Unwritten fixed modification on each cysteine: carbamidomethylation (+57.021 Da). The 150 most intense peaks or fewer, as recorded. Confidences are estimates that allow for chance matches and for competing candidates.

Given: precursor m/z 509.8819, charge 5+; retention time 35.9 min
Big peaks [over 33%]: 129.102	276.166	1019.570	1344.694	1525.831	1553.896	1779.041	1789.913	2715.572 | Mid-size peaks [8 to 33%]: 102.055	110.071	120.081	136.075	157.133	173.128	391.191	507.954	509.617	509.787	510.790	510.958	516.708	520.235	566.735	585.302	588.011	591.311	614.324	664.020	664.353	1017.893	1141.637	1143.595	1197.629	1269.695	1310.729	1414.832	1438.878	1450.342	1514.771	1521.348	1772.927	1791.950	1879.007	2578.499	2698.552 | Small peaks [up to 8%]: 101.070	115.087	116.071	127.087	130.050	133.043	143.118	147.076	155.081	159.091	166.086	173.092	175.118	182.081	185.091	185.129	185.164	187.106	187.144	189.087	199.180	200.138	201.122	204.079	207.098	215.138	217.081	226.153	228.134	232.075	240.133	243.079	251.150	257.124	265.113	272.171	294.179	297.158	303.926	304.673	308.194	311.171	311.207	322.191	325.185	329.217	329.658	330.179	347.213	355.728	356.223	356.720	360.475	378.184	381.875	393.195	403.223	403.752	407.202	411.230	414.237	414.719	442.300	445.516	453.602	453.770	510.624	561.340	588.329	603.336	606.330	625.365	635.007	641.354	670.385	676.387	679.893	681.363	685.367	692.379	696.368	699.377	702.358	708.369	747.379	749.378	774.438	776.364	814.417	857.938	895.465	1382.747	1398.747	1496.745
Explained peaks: imm E 102.06, y(1) 175.12, y(2) 276.17, b(3)-H2O 311.21, b(6)²⁺ 322.19, b(3) 329.22, y(3) 391.19, b(4) 442.30, y(4) 520.24, b(6)-H2O 625.37, y(16)³⁺ 635.01, y(17)³⁺ 664.02, y(17)³⁺+i 664.35, y(15)²⁺ 895.47, y(15) 1789.91
Proposed peptides: {"KSLLNSLEEAKKKKEDALEDTR": "90%"}
Modifications: none; Calculated mass: 2544.3759 Da; Explained intensity: 12%; Bonds covered: 9 of 21; Source protein: Clusterin (Clu, Q06890); Organism: Mus musculus; Observed mass: 2544.373 Da

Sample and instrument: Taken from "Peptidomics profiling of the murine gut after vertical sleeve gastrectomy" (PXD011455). Biological source: Mus musculus. Sample conditions: extract: 80% acetonitrile supernatant, HLB solid phase extraction, reduced and alkylated peptides. Enzyme: none (no digestion step). Data acquired on Q Exactive.